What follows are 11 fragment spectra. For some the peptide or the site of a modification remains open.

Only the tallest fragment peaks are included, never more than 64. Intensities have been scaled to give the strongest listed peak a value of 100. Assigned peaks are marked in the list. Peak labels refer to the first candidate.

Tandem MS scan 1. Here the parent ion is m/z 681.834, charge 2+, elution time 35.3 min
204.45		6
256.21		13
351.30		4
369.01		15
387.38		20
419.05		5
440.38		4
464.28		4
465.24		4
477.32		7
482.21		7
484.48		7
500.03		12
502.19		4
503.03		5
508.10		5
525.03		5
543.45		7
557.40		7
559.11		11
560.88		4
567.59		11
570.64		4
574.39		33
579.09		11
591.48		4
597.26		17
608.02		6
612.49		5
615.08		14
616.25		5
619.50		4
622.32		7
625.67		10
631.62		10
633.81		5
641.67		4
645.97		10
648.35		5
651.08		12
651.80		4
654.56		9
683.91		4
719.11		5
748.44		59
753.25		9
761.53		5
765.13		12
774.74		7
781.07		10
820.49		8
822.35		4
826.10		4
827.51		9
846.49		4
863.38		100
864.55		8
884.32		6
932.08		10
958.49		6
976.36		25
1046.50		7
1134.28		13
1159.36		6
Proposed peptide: not identified

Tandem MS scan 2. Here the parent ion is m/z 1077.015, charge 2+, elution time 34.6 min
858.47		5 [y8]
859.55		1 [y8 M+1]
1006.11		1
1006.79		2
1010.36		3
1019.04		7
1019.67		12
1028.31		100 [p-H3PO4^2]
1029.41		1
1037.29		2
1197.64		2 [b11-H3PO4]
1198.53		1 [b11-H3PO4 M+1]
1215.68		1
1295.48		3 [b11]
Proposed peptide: RISQTSQVS[+79.9663]IDAAHGYSPR
How sure: 15%
Lower-ranked matches: RISQTS[+79.9663]QVSIDAAHGYSPR - 15%; RIS[+79.9663]QTSQVSIDAAHGYSPR - 15%; RISQTSQVSIDAAHGYS[+79.9663]PR - 5%

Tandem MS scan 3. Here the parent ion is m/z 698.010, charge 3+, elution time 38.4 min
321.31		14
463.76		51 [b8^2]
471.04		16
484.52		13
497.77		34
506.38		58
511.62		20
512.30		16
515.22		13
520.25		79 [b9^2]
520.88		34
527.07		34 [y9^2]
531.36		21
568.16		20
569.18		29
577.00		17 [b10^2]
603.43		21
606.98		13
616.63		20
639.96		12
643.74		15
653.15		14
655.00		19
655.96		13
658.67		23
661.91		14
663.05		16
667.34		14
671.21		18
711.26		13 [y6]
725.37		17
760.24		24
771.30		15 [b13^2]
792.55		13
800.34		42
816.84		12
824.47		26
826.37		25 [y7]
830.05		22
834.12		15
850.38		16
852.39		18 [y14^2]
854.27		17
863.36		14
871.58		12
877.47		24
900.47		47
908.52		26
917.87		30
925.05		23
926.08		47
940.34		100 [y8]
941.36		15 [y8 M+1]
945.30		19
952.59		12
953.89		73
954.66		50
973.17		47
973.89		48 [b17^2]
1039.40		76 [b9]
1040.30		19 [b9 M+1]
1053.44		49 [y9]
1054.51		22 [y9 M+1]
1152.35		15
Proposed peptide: GAM[+15.9949]ITH[+57.0215]QNIINDC[+57.0215]SGFIK
How sure: 55%
Lower-ranked matches: [+57.0215]-GAM[+15.9949]ITHQNIINDC[+57.0215]SGFIK - 15%

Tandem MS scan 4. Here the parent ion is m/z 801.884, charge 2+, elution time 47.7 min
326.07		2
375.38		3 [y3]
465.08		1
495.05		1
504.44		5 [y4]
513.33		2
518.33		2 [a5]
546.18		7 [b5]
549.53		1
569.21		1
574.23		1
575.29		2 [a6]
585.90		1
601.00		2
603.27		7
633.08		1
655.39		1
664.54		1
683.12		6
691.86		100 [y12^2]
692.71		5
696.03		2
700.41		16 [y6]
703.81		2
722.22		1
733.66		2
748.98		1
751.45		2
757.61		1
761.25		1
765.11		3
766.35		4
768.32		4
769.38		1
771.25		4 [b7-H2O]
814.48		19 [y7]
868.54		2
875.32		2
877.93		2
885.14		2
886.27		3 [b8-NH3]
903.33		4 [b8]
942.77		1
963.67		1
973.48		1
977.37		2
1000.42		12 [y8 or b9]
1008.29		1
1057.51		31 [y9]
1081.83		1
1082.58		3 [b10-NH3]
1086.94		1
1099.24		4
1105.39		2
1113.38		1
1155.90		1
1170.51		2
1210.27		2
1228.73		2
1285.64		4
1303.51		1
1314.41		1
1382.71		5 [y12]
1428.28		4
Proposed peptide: GYPDIGWNPVEGE[+14.0157]R
How sure: 85%
Lower-ranked matches: n/a
Theoretical neutral mass: 1601.7474 Da
Share of listed intensity explained: 68%
Bonds covered: 6 of 13

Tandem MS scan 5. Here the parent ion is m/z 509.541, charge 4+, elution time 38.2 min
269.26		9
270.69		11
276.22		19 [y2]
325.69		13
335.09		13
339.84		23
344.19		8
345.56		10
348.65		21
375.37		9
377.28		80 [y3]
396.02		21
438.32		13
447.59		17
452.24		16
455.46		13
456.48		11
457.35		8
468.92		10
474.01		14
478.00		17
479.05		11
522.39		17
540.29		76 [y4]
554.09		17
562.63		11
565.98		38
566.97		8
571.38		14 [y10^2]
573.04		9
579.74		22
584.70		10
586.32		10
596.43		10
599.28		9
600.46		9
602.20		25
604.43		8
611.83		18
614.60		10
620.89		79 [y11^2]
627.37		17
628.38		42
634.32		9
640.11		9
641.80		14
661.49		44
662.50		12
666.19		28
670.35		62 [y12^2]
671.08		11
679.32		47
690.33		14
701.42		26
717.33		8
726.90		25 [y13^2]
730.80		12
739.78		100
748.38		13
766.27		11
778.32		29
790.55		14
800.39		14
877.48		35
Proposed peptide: [+57.0215]-QGKVIIVVKDGPGFYTTR
How sure: 30%
Lower-ranked matches: QGK[+57.0215]VIIVVKDGPGFYTTR - 20%

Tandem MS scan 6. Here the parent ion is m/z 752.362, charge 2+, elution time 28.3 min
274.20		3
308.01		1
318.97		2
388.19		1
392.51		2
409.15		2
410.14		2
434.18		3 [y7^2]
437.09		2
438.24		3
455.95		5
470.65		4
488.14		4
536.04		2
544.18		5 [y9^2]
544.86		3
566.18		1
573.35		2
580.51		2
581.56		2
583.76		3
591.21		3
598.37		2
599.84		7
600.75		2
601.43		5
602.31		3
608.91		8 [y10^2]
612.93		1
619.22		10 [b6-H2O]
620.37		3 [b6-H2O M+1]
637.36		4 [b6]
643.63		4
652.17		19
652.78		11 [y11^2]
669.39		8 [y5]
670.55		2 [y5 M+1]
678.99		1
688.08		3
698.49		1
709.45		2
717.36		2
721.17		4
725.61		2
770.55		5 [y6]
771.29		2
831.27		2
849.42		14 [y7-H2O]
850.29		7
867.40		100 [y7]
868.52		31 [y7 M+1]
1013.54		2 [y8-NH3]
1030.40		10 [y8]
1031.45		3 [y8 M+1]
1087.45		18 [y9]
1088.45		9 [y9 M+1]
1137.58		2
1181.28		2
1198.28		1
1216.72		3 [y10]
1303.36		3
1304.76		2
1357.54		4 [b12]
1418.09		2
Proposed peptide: SLSEGYPTAQH[+57.0215]EK
How sure: 60%
Lower-ranked matches: SLSEGYPTAQHE[+57.0215]K - 15%

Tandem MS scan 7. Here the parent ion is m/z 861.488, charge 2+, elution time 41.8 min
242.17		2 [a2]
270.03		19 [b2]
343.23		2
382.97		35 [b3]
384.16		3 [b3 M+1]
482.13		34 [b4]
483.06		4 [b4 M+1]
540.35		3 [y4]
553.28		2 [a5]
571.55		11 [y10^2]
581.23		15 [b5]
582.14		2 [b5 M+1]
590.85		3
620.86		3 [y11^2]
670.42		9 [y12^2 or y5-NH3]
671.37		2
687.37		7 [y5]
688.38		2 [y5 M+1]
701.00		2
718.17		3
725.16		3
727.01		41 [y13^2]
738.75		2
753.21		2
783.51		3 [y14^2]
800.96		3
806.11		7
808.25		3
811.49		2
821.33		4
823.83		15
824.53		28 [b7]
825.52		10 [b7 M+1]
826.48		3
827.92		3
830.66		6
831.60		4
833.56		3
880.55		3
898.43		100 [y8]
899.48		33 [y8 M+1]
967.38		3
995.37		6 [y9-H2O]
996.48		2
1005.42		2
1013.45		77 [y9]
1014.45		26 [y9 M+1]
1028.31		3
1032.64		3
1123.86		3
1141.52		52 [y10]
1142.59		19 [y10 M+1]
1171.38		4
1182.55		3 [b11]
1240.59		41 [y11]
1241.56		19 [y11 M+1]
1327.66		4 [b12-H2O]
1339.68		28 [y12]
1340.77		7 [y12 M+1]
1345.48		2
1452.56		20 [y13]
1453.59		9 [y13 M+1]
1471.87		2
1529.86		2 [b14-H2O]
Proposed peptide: [+57.0215]-VIIVVKDGPGFYTTR
How sure: 70%
Lower-ranked matches: n/a

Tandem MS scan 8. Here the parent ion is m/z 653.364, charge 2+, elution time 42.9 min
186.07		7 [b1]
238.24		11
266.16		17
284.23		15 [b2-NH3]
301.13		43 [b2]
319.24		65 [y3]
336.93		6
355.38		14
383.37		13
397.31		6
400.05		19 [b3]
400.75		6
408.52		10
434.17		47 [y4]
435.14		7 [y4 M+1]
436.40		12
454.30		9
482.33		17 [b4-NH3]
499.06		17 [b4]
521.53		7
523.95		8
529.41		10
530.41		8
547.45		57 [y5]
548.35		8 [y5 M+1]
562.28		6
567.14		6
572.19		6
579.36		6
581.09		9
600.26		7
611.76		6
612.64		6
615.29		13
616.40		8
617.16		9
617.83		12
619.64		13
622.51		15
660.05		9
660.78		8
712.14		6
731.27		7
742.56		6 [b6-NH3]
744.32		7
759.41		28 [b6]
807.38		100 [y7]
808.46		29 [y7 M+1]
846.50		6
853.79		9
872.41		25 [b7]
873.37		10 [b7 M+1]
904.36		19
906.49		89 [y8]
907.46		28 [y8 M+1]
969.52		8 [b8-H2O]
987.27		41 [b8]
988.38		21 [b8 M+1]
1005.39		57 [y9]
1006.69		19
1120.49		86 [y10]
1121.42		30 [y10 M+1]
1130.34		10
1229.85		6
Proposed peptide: [+57.0215]-KDVVFLIDGSR
How sure: 80%
Lower-ranked matches: K[+57.0215]DVVFLIDGSR - 10%

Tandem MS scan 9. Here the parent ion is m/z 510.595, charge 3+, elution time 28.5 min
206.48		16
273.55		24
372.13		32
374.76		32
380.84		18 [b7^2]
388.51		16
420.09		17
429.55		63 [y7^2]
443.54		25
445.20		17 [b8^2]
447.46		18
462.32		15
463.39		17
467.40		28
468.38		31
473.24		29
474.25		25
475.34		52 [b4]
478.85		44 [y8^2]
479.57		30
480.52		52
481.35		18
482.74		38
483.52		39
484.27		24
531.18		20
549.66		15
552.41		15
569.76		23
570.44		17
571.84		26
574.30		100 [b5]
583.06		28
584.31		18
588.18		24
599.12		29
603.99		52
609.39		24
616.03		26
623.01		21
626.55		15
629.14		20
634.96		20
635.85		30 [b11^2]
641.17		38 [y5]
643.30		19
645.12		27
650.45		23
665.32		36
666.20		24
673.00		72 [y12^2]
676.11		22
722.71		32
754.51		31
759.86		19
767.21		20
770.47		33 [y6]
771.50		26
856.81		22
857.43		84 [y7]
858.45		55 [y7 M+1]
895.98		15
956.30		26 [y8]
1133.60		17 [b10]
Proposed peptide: [+57.0215]-KAAM[+15.9949]VVSEEDHLK
How sure: 25%
Lower-ranked matches: K[+57.0215]AAM[+15.9949]VVSEEDHLK - 15%

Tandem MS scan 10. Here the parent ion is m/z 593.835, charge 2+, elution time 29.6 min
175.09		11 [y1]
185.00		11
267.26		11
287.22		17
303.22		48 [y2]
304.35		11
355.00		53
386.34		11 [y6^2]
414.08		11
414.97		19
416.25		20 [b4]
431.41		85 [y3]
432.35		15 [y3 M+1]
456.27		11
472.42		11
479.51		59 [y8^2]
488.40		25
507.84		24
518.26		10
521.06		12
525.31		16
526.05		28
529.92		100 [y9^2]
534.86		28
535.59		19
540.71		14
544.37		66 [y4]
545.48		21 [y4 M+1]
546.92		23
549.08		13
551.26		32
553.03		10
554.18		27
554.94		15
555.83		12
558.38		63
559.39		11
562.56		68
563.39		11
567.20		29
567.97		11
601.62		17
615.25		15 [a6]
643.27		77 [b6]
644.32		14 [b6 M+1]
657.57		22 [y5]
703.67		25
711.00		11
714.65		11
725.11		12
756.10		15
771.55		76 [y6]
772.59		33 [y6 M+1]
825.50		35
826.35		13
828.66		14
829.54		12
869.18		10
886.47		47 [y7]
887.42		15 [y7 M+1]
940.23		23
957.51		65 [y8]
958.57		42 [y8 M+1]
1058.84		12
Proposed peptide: [+57.0215]-ATADNLIKQR
How sure: 70%
Lower-ranked matches: n/a

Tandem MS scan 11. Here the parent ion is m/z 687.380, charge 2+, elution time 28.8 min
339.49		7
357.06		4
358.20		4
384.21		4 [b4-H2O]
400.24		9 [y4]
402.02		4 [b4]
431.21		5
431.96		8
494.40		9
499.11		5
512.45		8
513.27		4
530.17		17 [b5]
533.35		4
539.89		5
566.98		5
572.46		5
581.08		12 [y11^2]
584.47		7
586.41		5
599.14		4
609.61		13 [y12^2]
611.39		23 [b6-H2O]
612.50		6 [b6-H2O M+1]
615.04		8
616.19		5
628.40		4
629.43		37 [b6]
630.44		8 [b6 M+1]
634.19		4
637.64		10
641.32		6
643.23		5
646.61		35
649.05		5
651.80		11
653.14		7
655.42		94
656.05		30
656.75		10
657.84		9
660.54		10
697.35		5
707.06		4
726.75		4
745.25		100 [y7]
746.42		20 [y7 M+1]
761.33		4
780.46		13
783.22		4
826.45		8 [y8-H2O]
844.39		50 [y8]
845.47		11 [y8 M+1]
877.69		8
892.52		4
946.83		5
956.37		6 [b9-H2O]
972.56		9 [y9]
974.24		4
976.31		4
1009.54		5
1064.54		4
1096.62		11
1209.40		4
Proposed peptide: [+57.0215]-VGSTKVPM[+15.9949]TPGVK
How sure: 70%
Lower-ranked matches: n/a

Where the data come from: This sample is of Mus musculus origin. The study maps proteins that bind the cardiac ryanodine receptor RyR2 in mouse ventricles and asks how phosphorylation at serine 2814 changes these interactions. Wild-type ventricular lysates were pulled down with anti-RyR2 antibody, IgG isotype control or beads only. Parallel anti-RyR2 pull-downs were done from wild-type, S2814A (non-phosphorylatable) and S2814D (phosphomimetic) knock-in mice. Sample details: material: heart ventricle lysate. Protease: trypsin. Fragmentation was carried out by CID, with LTQ Orbitrap Discovery as the instrument. The fragment scans are low resolution (about ±0.5 m/z).